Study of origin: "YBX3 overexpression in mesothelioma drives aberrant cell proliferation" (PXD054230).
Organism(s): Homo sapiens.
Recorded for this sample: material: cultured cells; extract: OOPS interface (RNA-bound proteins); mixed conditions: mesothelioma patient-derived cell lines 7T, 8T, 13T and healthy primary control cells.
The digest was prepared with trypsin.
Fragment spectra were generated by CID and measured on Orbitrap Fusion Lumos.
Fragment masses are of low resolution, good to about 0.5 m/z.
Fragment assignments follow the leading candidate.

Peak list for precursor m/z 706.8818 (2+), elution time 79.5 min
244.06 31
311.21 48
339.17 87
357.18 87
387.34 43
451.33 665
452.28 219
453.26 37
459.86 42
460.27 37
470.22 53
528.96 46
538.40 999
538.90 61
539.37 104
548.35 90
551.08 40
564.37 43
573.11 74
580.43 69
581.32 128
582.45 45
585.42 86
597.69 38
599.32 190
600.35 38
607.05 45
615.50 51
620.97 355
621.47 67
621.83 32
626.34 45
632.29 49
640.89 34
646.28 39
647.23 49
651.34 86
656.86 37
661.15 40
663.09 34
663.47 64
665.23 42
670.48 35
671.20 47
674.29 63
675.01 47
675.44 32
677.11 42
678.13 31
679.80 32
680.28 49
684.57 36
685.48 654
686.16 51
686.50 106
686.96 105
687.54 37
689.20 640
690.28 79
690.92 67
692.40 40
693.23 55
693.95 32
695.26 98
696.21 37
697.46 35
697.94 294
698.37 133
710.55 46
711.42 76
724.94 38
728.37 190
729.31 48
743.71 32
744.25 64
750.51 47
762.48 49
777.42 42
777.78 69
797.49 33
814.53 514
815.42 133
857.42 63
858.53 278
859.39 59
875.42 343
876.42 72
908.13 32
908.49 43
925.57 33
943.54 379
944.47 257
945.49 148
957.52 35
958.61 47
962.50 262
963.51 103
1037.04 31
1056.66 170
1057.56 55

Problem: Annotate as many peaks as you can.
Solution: 451.33 = y1, 538.40 = y2, 685.48 = y3, 814.53 = y4, 943.54 = y5, 1056.66 = y6, 585.42 = y7++, 244.06 = b2, 357.18 = b3, 470.22 = b4, 599.32 = b5, 728.37 = b6, 875.42 = b7, 962.50 = b8, 797.49 = y4-NH3, 925.57 = y5-H2O, 339.17 = b3-H2O, 581.32 = b5-H2O, 711.42 = b6-NH3, 857.42 = b7-H2O, 697.94 = parent-H2O++, 582.45 = b5-H2O isotope, 600.35 = b5 isotope, 729.31 = b6 isotope, 815.42 = y4 isotope, 876.42 = b7 isotope, 963.51 = b8 isotope, 1057.56 = y6 isotope

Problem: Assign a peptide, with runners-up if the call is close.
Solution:
1) ENILEEFSK[TMTpro] (confidence 99%)

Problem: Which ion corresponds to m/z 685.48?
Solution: m/z 685.48 is identified as y3, representing the last 3 residues (FSK), charge 1+.